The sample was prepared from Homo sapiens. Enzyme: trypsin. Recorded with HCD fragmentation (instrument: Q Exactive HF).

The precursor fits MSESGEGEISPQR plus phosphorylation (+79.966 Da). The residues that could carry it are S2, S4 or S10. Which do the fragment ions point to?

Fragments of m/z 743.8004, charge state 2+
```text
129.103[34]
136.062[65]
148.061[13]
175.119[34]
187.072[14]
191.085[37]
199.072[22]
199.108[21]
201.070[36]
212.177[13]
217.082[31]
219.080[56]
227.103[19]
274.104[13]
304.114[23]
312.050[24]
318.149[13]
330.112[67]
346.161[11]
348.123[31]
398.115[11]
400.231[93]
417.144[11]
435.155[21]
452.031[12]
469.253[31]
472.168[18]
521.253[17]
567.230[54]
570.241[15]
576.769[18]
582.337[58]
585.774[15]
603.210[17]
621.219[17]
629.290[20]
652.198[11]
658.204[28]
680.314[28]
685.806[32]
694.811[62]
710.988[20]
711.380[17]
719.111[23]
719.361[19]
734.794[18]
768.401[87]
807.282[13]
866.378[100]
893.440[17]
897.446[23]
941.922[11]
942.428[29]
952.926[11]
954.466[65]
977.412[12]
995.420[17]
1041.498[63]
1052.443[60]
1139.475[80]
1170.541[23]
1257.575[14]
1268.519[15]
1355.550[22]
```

It is S10, and not S4, that fits y4 at 567.230, y7 at 866.378 and y9 at 1052.443. A fit to y7 at 866.378, y9 at 1052.443 and y10 at 1139.475 is obtained with S10 and not with S2. The site turns out to be S10: MSESGEGEIS(+79.97)PQR.

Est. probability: 99%
Peak identities:
866.38 y7
400.23 y3
768.40 y7-H3PO4
1139.48 y10
330.11 b3-H2O
954.47 y9-H3PO4
1041.50 y10-H3PO4
694.81 parent-H3PO4^2
1052.44 y9
582.34 y5-H3PO4
219.08 b2
567.23 y4
191.09 a2
201.07 b2-H2O
175.12 y1
217.08 int(SE)
469.25 y4-H3PO4
348.12 b3
680.31 y5
304.11 int(SES)
897.45 y8-H3PO4
1170.54 y11-H3PO4
199.07 int(SE-H2O)
1355.55 y12
435.16 b4
629.29 y12-H3PO4^2
734.79 parent-H2O^2
711.38 y6-H3PO4
521.25 y10-H3PO4^2
621.22 b6
603.21 b6-H2O
995.42 y8
570.24 y10^2
585.77 y11-H3PO4^2
1268.52 y11
1257.58 y12-H3PO4
187.07 int(GE)
274.10 int(ESG)
807.28 b8
977.41 y8-H2O
417.14 b4-H2O